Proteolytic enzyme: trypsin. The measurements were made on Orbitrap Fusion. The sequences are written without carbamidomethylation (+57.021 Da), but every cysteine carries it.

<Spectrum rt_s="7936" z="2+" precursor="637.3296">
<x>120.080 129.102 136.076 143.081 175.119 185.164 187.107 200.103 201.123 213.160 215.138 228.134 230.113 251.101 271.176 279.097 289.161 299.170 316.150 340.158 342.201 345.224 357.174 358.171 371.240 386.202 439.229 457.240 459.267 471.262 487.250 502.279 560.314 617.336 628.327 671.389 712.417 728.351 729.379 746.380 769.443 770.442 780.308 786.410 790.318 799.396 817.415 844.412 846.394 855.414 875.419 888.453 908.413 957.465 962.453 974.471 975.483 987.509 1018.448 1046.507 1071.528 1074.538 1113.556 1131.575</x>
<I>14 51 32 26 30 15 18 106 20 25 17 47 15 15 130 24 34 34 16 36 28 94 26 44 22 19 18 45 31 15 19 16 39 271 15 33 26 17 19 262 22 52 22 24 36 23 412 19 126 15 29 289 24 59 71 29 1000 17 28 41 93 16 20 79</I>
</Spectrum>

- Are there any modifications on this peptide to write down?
  None to report.

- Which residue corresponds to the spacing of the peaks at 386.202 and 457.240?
  Taking the difference yields 71.038, in agreement with alanine (A), residue mass 71.037.

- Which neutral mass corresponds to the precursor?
  1272.645 Da [(m/z − 1.00728) × 2].

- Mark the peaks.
  y_1 +R	175.119
y_3 +GG	289.161
y_5 +GI	459.267
y_6 +T	560.314
y_7 +G	617.336
y_8 +E	746.380
y_9 +A	817.415
y_10 +A	888.453
y_11 +S	975.483
y_13 +GV	1131.575
b_2 +AA	143.081
b_3 +G	200.103
b_4 +V	299.170
b_5 +S	386.202
b_6 +A	457.240
y_11-H2O	957.465
y_13-H2O	1113.556
b_6-H2O	439.229
a_4	271.176
p-H2O²⁺	628.327
VS internal	187.107
AGV internal	228.134
SAA internal	230.113

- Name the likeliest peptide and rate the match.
  AAGVSAAEGTGIGGR
Reliability: confident
Next best: n/a

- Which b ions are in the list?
  b2, b3, b4, b5 and b6.

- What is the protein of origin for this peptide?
  Dihydrolipoamide acetyltransferase component of pyruvate dehydrogenase complex (CYJ22_01200, A0A2I1I1W4), residues 173 to 187; the same sequence is also encoded elsewhere (other genes: 2).